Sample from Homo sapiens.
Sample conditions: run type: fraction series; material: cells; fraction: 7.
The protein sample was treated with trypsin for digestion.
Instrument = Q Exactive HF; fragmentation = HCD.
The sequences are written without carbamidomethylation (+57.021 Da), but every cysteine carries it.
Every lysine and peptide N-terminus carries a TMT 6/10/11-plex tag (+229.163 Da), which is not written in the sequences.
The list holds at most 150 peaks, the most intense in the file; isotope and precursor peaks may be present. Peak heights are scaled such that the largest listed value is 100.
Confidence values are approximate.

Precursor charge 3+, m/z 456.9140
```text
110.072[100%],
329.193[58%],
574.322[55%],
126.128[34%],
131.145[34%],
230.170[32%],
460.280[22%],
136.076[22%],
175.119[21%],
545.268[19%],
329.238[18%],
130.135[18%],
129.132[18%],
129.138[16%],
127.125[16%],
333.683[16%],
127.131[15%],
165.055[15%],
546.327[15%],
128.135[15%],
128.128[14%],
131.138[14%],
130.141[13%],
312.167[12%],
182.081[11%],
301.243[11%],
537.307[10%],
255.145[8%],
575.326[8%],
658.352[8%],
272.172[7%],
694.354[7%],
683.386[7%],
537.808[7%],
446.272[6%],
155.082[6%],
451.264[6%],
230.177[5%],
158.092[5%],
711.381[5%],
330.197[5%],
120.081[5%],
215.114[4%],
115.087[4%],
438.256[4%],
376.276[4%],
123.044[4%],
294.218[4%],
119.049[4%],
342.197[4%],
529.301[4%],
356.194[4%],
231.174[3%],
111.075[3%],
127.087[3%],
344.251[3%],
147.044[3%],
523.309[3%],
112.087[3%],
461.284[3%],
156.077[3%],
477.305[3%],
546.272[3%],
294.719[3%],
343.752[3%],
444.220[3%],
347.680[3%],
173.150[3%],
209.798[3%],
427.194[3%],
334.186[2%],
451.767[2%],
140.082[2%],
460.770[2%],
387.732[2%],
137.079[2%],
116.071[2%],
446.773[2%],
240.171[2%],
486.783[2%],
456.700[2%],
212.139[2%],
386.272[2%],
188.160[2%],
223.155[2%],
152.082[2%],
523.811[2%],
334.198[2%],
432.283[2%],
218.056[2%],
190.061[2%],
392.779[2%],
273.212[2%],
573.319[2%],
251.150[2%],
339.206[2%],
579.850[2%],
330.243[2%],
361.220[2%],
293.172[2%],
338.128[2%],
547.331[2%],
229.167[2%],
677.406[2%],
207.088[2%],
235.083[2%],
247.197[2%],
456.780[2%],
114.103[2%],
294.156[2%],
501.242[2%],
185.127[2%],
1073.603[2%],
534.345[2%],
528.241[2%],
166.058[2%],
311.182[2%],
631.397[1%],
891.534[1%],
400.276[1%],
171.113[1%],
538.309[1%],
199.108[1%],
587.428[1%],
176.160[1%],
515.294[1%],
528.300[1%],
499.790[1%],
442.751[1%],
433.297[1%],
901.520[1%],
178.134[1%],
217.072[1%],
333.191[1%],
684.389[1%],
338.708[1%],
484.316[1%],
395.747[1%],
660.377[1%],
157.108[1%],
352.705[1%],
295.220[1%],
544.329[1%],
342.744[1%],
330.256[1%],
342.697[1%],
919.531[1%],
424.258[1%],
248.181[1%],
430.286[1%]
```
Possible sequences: {"VMNHITDGPR": 0.99}
Mods: only the fixed ones
Theoretical neutral mass: 1367.7183 Da
Backbone bonds with an ion: 9 of 9
Protein: E3 ubiquitin-protein ligase RNF213 (RNF213, Q63HN8)
Species: Homo sapiens
Residues the ladder does not order: none
Peak identities: {"110.072": "imm(H)", "111.075": "imm(H) M+1", "112.087": "imm(R-NH3)", "126.128": "reporter", "127.087": "GP-CO internal", "127.125": "reporter", "127.131": "reporter", "128.128": "reporter", "128.135": "reporter", "129.132": "reporter", "129.138": "reporter", "130.135": "reporter", "130.141": "reporter", "131.138": "reporter", "131.145": "reporter", "155.082": "GP internal", "157.108": "y1-H2O", "158.092": "y1-NH3", "175.119": "y1", "223.155": "HI-CO internal", "230.170": "cleaved tag", "231.174": "cleaved tag M+1", "251.150": "HI internal", "255.145": "y2-NH3", "272.172": "y2", "301.243": "a1", "311.182": "y3-H2O", "312.167": "y3-NH3", "329.193": "y3", "329.238": "b1", "330.197": "y3 M+1", "330.243": "b1 M+1", "347.680": "b4-NH3++", "356.194": "b4++", "427.194": "y4-NH3", "432.283": "a2", "444.220": "y4", "460.280": "b2", "461.284": "b2 M+1", "528.241": "y5-NH3", "545.268": "y5", "546.272": "y5 M+1", "546.327": "a3", "547.331": "a3 M+1", "574.322": "b3", "575.326": "b3 M+1", "658.352": "y6", "683.386": "a4", "684.389": "a4 M+1", "694.354": "b4-NH3", "711.381": "b4"}